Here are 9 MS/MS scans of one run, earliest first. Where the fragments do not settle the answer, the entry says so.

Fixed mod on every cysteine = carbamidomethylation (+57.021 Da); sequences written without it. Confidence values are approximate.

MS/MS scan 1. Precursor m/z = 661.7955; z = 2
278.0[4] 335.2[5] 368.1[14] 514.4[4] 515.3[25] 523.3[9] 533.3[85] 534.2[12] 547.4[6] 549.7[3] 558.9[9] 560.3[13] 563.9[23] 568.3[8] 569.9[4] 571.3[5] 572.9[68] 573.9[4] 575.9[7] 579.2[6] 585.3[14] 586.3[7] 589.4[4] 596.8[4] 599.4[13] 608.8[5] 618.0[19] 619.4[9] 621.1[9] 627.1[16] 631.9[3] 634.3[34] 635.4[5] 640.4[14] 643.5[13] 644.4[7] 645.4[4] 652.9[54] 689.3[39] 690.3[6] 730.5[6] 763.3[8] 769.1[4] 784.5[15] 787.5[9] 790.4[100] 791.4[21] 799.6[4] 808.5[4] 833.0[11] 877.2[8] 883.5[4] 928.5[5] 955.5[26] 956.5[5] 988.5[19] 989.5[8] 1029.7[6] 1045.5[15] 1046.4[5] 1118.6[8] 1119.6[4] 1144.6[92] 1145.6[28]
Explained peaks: y2 278.0 | y3 335.2 | y5 533.3 | y6 634.3 | y7 763.3 | b5 560.3 | b6 689.3 | b7 790.4 | b9 988.5 | b10 1045.5 | b10++ 523.3 | b11 1144.6 | b11++ 572.9 | y5-H2O 515.3 | prec-H2O++ 652.9 | y5 M+1 534.2 | y6 M+1 635.4 | b6 M+1 690.3 | b7 M+1 791.4 | b9 M+1 989.5 | b10 M+1 1046.4 | b11 M+1 1145.6
Leading candidate: RNTGMETPTGVC (0.99)
PTMs: only the fixed ones | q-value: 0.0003 | From protein: Monocyte differentiation antigen CD14 (CD14, P08571)

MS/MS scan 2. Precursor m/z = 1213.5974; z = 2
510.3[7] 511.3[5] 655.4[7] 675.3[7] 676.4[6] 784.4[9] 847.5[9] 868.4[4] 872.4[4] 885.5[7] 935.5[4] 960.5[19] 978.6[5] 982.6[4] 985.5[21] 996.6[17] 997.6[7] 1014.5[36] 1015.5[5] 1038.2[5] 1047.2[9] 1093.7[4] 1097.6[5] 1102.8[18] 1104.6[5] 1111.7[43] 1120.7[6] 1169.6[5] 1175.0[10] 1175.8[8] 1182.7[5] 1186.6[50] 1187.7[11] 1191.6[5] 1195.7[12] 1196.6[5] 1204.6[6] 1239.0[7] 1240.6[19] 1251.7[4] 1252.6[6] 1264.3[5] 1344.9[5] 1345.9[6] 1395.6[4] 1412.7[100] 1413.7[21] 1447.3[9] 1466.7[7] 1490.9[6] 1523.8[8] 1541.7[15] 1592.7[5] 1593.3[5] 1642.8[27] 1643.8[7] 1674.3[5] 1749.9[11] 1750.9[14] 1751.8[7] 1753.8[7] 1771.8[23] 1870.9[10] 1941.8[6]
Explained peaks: y6 847.5 | y7 960.5 | y9 1186.6 | y11 1412.7 | y12 1541.7 | y13 1642.8 | y14 1771.8 | y15 1870.9 | y16 1941.8 | b6 655.4 | b7 784.4 | b8 885.5 | b9 1014.5 | b10 1111.7 | b11 1240.6 | b13 1466.7 | b18++ 1047.2 | y9-NH3 1169.6 | y11-NH3 1395.6 | y12-H2O 1523.8 | y14-H2O 1753.8 | b8-NH3 868.4 | b10-H2O 1093.7 | b9-H2O or b17++ 996.6 | prec-H2O++ 1204.6 | b9 M+1 1015.5 | y9 M+1 1187.7 | y11 M+1 1413.7 | y13 M+1 1643.8
Leading candidate: KVEQAVETEPEPELRQQTEW (0.99)
PTMs: none | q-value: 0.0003 | From protein: Apolipoprotein E (APOE, P02649)

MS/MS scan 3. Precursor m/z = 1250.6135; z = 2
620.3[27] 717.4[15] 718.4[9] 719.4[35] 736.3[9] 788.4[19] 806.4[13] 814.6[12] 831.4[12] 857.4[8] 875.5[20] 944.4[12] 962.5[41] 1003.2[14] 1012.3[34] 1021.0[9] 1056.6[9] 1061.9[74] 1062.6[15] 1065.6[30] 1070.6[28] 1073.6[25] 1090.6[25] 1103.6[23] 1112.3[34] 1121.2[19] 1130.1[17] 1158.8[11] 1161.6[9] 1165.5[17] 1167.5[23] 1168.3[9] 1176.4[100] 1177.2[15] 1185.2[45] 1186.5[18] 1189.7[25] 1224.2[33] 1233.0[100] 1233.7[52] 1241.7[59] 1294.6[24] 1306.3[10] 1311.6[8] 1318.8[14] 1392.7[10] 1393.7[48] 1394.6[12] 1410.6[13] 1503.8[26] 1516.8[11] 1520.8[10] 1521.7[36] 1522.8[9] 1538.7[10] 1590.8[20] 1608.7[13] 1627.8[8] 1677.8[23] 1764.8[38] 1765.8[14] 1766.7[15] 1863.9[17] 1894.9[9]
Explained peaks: y6 717.4 | y7 788.4 | y8 875.5 | y9 962.5 | y10 1090.6 | y11 1189.7 | y12 1318.8 | y14 1503.8 | y15 1590.8 | y16 1677.8 | y17 1764.8 | y18 1863.9 | y20++ 1065.6 | y21++ 1130.1 | y22++ 1186.5 | b6 736.3 | b12 1311.6 | b13 1410.6 | b14 1538.7 | b19++ 1021.0 | b20++ 1070.6 | b22++ 1185.2 | y9-H2O 944.4 | y10-NH3 1073.6 | b5-NH3 620.3 | b6-NH3 719.4 | b7-NH3 806.4 | b11-NH3 1165.5 | b12-NH3 1294.6 | b13-H2O 1392.7 | b13-NH3 1393.7 | b14-NH3 1521.7 | b15-NH3 1608.7 | b18-NH3 1894.9 | b21++ or y21-H2O++ 1121.2 | prec-H2O++ 1241.7 | b13-NH3 M+1 1394.6 | b14-NH3 M+1 1522.8
Leading candidate: QIEHEVSSSGQEVQSSAKEVTQL (0.99)
PTMs: none | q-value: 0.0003 | From protein: Keratin, type I cytoskeletal 9 (KRT9, P35527)

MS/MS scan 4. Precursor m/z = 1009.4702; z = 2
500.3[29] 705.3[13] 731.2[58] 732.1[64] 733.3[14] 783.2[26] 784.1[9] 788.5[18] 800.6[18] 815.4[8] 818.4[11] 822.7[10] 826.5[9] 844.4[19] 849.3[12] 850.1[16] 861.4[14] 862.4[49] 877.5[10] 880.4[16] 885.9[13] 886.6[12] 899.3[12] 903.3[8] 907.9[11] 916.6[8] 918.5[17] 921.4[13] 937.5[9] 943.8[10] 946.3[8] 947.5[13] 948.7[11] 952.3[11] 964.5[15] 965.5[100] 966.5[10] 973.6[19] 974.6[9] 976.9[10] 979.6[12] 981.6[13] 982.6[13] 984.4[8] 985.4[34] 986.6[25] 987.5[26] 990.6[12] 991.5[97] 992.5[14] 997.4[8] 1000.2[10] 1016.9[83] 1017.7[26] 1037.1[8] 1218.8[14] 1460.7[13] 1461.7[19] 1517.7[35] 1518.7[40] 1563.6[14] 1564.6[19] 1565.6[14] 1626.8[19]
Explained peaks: no ion series assigned
Leading candidate: no reliable match

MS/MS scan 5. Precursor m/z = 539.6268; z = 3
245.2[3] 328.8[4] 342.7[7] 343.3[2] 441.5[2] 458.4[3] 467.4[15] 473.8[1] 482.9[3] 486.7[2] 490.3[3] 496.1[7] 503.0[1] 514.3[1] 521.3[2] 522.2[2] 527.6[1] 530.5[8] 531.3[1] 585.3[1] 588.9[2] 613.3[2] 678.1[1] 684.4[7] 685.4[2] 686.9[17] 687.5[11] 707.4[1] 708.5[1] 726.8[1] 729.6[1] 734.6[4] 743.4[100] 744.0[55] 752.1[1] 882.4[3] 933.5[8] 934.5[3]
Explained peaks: y8 933.5 | y8++ 467.4 | b6 684.4 | b6++ 342.7 | b10++ 588.9 | b13++ 743.4 | b13-H2O++ 734.6 | b12++ or y12++ 686.9 | b6 M+1 685.4 | y8 M+1 934.5
Leading candidate: N[+0.9840]ELRVAPEEHPVLL (0.60); else anything else (0.40)

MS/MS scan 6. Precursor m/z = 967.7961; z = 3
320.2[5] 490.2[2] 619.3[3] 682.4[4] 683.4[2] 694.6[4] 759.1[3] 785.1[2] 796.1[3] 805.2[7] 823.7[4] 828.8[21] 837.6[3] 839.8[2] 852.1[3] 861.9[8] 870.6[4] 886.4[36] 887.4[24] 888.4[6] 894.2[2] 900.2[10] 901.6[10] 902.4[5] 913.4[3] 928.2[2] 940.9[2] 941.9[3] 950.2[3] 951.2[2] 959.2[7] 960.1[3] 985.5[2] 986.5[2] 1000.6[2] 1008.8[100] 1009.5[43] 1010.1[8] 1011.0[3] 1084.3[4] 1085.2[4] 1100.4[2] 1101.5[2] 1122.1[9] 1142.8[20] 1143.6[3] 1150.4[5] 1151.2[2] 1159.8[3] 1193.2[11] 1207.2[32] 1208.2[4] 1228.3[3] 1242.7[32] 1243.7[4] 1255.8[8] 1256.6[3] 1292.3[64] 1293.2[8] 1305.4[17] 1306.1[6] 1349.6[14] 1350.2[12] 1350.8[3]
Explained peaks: y2 320.2 | y4 490.2 | y8 886.4 | y9 985.5 | y10 1100.4 | b13++ 759.1 | b14++ 823.7 | b15++ 852.1 | b16++ 901.6 | b17++ 959.2 | b18++ 1008.8 | b23+++ 828.8 | b24+++ or y16-H2O++ 861.9 | y24-H2O+++ or b25+++ 900.2 | b25++ or y24-H2O++ 1349.6 | y8 M+1 887.4
Leading candidate: ANM[+15.9949]DGSQRERLIEEGVDVPEGLAVDW (0.90)
PTMs: oxidation on M3 | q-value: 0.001 | From protein: Pro-epidermal growth factor (EGF, P01133)

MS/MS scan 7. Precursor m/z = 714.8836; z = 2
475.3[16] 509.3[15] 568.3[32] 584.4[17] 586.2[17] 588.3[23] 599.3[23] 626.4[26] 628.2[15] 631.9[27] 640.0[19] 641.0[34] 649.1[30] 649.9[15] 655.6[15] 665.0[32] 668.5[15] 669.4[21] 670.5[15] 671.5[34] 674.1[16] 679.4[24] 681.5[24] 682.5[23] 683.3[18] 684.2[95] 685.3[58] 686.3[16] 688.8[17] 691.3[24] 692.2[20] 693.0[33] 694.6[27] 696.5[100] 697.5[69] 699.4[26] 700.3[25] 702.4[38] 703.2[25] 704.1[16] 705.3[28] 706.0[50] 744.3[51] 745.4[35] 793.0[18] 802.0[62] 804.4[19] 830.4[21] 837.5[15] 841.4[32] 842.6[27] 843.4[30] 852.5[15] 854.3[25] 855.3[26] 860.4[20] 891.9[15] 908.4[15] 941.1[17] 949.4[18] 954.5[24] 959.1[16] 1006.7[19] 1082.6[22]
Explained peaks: y4 475.3 | y5 588.3 | y7 830.4 | b5 599.3 | b7 841.4 | b8 954.5 | b9 1082.6 | prec-H2O++ 706.0
Leading candidate: VQELEIELQSQL (0.30); else anything else (0.70)

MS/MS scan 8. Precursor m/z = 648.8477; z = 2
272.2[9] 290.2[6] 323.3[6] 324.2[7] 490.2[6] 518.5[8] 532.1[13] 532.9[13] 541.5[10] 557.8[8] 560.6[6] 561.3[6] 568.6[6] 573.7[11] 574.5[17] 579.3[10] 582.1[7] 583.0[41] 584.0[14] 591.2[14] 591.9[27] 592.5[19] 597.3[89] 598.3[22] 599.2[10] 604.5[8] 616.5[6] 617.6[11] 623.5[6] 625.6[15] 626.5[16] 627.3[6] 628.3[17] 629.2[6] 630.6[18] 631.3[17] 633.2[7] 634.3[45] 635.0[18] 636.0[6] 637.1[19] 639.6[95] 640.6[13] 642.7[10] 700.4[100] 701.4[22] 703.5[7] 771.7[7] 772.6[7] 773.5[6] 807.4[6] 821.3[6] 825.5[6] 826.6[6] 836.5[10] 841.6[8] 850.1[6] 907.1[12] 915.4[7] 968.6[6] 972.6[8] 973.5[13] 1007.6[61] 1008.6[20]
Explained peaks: y5 490.2 | y7 700.4 | y10 1007.6 | b6 597.3 | b8 807.4 | b6-H2O 579.3 | b3-H2O or y3-H2O 272.2 | prec-H2O++ 639.6 | b6 M+1 598.3 | y7 M+1 701.4 | y10 M+1 1008.6
Leading candidate: GTMPPLPLEATGL (0.45); else anything else (0.55)

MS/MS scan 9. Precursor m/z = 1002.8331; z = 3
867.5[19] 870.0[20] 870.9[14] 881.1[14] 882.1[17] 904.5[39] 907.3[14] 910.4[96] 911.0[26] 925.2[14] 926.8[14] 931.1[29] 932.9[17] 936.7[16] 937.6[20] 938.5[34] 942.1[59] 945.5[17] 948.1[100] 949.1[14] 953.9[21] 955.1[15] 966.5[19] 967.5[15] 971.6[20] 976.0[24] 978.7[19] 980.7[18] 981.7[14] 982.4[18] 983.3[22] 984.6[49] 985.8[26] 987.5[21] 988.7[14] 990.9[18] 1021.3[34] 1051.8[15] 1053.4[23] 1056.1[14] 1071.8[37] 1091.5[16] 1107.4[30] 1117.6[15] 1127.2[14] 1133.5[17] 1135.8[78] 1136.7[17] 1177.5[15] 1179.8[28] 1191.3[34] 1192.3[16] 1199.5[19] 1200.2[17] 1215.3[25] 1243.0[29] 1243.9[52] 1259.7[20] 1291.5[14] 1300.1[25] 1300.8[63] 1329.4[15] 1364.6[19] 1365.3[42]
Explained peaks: y10 1133.5 | y19++ 1021.3 | y20++ 1071.8 | y21++ 1107.4 | y22++ 1135.8 | y25++ 1300.8 | y26++ 1329.4 | b10 966.5 | b23++ 1179.8 | b24++ 1215.3 | b25++ 1243.9 | b26++ 1300.1 | b27+++ 910.4
Leading candidate: FSDGN[+0.9840]SQGATPAAIEKAVQEAQRAGIEIF (0.75); else FSDGNSQ[+0.9840]GATPAAIEKAVQEAQRAGIEIF (0.10); else anything else (0.15)
From protein: Collagen alpha-1(VI) chain (COL6A1, P12109)

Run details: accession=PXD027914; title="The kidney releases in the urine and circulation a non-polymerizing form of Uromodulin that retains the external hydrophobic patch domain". Organism(s): Homo sapiens. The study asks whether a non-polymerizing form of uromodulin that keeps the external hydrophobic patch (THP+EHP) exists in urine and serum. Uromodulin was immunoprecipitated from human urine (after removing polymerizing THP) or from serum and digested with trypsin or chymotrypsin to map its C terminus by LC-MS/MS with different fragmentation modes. Sample conditions: method: Orbitrap Fusion Lumos, chymotrypsin digest, CID. Proteolysis was carried out with chymotrypsin. Fragmentation: CID. Fragment masses are of low resolution, good to about 0.5 m/z.